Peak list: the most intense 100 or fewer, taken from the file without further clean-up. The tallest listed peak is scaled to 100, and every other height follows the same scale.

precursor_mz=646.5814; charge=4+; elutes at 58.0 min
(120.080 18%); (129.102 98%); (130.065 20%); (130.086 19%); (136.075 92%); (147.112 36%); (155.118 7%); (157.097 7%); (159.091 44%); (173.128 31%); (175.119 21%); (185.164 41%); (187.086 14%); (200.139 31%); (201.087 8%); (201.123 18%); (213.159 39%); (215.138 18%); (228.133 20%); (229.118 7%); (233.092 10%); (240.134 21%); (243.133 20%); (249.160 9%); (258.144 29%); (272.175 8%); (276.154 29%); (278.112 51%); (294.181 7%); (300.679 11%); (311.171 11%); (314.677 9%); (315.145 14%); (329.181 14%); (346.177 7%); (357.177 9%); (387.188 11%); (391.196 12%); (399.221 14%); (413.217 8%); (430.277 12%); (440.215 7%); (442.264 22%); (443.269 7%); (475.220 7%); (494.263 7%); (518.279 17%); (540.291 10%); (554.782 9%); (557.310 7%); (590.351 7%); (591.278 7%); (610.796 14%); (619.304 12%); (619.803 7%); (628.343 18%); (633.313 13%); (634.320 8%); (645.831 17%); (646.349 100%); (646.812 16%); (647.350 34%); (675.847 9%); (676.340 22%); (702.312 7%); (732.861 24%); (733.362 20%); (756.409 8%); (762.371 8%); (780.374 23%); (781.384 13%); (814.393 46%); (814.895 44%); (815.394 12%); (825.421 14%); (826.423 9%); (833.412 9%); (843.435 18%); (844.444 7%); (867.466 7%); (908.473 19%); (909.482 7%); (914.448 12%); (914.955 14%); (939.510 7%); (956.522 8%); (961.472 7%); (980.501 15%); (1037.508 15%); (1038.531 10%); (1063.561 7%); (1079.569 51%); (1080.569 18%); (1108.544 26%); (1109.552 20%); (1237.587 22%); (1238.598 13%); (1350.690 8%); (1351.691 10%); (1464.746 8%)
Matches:
- AKELWQSIYNLEAEKFDLQ(+0.98)EK (99%)
Mods: deamidation on Q19
Elemental formula: C118H179N27O38
Calculated mass: 2582.2904 Da
Error: +2.3 ppm
Bonds covered: 18 of 20
Protein: Troponin T, cardiac muscle (TNNT2, P45379)
Position in protein: 243-263
Order not shown by the fragments: A1-K2, L18-Q19
Peak assignments: 120.080: immonium F, 129.102: y1-H2O, 130.086: y1-NH3, 136.075: immonium Y, 147.112: y1, 159.091: immonium W, 173.128: internal SI-CO, 200.139: b2, 201.087: internal EA, 201.123: internal SI, 215.138: internal EL-CO, 228.133: internal NL, 229.118: internal DL, 243.133: internal EL, 258.144: y2-H2O, 276.154: y2, 278.112: internal YN, 311.171: b3-H2O, 314.677: b5++, 315.145: internal WQ, 329.181: b3, 357.177: internal NLE, 387.188: y3-H2O, 391.196: internal IYN, 413.217: b7-H2O++, 442.264: b4, 443.269: b4 13C, 518.279: y4, 554.782: y9++, 557.310: internal KELW, 610.796: y10-NH3++, 619.304: y10++, 619.803: y10++ 13C, 628.343: b5, 633.313: y5, 634.320: y5 13C, 675.847: y11++, 732.861: y12++, 733.362: y12++ 13C, 756.409: b6, 762.371: y6-H2O, 780.374: y6, 814.393: y13++, 814.895: y13++ 13C, 815.394: y13++ 13C2, 825.421: b7-H2O, 826.423: b7-H2O 13C, 843.435: b7, 844.444: b7 13C, 908.473: y7, 909.482: y7 13C, 914.448: y15++, 914.955: y15++ 13C, 939.510: b8-NH3, 956.522: b8, 1037.508: y8, 1108.544: y9, 1109.552: y9 13C, 1237.587: y10, 1238.598: y10 13C, 1350.690: y11, 1351.691: y11 13C, 1464.746: y12

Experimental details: Sample from Homo sapiens. Experimental condition: clinical group: histologically normal; time: fetal; material: heart; extract: basic reversed-phase peptide fractionation; method: basic reversed-phase fractionation, LTQ Orbitrap Elite; fraction: 13. The protein sample was treated with trypsin for digestion. Fragmentation: HCD.